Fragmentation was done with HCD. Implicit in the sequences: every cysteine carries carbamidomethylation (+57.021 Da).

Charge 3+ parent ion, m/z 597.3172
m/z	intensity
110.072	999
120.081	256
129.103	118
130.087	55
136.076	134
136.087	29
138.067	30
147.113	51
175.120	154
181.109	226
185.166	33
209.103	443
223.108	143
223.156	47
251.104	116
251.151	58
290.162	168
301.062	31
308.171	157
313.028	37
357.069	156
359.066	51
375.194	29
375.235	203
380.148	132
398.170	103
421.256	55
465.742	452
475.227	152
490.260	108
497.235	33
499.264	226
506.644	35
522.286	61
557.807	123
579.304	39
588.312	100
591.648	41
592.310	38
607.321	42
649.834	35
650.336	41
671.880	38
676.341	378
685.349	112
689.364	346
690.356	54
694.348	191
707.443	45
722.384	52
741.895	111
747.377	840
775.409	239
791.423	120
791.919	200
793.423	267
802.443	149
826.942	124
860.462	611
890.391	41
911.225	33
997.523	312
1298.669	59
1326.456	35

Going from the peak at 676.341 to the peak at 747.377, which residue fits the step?
Subtraction gives 71.036, which matches the residue mass of alanine (A) (71.037).

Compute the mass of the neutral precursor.
1788.930 Da, calculated as (m/z − 1.00728) × 3.

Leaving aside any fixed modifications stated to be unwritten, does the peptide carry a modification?
Modifications to report: none.

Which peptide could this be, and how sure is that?
HAVLADSVHLAWDLSR [99%]

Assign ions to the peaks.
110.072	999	H immonium
120.081	256	?
129.103	118	?
130.087	55	?
136.076	134	?
136.087	29	?
138.067	30	?
147.113	51	?
175.120	154	y1
181.109	226	a2
185.166	33	?
209.103	443	b2
223.108	143	?
223.156	47	HL-28 internal
251.104	116	?
251.151	58	HL internal
290.162	168	b3-18
301.062	31	?
308.171	157	b3
313.028	37	?
357.069	156	?
359.066	51	?
375.194	29	?
375.235	203	y3
380.148	132	?
398.170	103	?
421.256	55	b4
465.742	452	b9^2
475.227	152	?
490.260	108	y4
497.235	33	?
499.264	226	y8^2
506.644	35	?
522.286	61	b10^2
557.807	123	b11^2
579.304	39	?
588.312	100	?
591.648	41	p-17^3
592.310	38	y10^2
607.321	42	b6
649.834	35	y11^2
650.336	41	y11^2 iso1
671.880	38	?
676.341	378	y5
685.349	112	y12^2
689.364	346	?
690.356	54	?
694.348	191	b7
707.443	45	?
722.384	52	?
741.895	111	y13^2
747.377	840	y6
775.409	239	b8-18
791.423	120	y14^2
791.919	200	y14^2 iso1
793.423	267	b8
802.443	149	?
826.942	124	y15^2
860.462	611	y7
890.391	41	?
911.225	33	?
997.523	312	y8
1298.669	59	?
1326.456	35	?

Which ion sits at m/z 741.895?
Identity of m/z 741.895: y13^2 - the last 13 residues (LADSVHLAWDLSR), charge 2+.

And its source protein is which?
Protein Mis18-beta (OIP5, O43482), residues 84 to 99.

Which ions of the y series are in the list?
y1, y3, y4, y5, y6, y7, y8, y10, y11, y12, y13, y14 and y15.

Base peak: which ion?
The signal at m/z 110.072 corresponds to H immonium, namely the immonium ion of histidine.